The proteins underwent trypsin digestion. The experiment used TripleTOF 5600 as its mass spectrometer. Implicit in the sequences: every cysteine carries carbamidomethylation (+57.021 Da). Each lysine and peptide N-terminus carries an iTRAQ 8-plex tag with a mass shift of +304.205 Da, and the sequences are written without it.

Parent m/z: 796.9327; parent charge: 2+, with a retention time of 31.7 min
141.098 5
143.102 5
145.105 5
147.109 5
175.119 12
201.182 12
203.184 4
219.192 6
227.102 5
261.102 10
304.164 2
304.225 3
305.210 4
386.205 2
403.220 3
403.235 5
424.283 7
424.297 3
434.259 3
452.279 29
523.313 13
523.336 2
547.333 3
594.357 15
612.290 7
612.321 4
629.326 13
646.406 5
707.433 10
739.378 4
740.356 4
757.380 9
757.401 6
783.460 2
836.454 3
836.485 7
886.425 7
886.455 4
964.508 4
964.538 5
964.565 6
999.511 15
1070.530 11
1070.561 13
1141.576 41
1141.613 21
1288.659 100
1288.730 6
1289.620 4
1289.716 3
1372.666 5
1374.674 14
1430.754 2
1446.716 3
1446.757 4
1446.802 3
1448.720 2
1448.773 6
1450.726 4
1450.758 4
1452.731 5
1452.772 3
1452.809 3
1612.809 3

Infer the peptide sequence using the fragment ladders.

The 2+ precursor at m/z 796.9327 corresponds to a neutral mass of 1591.851 Da.

Starting from water plus a proton (19.018), the y series reads from the C-terminus:
y1 175.119: +156.101 = R
y2 304.164: +129.045 = E
y3 403.235: +99.071 = V
y5 629.326: +226.091 = a gap consistent with E + P
y6 757.380: +128.054 = Q
y7 886.425: +129.045 = E
y8 999.511: +113.086 = L/I
y9 1070.561: +71.050 = A
From the last y ion to the whole peptide (MH+): 522.30 = a gap consistent with A + F, or A + M(+15.99), or M + S, after taking off the terminal +304.21

b series (read from the N-terminus; start 1.007, a proton):
b1 452.279: +451.272 = F with the terminal +304.21
b2 523.313: +71.034 = A
b3 594.357: +71.044 = A
b4 707.433: +113.076 = L/I
b5 836.485: +129.052 = E
b6 964.538: +128.053 = Q
b? 1289.716: +325.178 = a gap, left open
Gap between the last b ion and the whole peptide (MH+, less water): 285.13 = a gap consistent with E + R, or V + W

From these steps alone: FAALEQ<gap 226.091>VER. I and L are not distinguished.

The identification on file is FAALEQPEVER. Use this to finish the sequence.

PE accounts for the 226.091 gap (calc. 226.095).
Its calculated mass is 1591.851 Da, and the precursor gives 1591.851.

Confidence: 0.99
Ion assignments: 175.119 y1; 304.164 y2; 403.235 y3; 629.326 y5; 757.380 y6; 886.425 y7; 999.511 y8; 1070.561 y9; 1141.576 y10; 452.279 b1; 523.313 b2; 594.357 b3; 707.433 b4; 836.485 b5; 964.538 b6; 1289.716 b9; 386.205 y3-NH3; 612.290 y5-NH3; 739.378 y6-H2O; 740.356 y6-NH3; 424.283 a1; 227.102 int. PE; 305.210 whole tag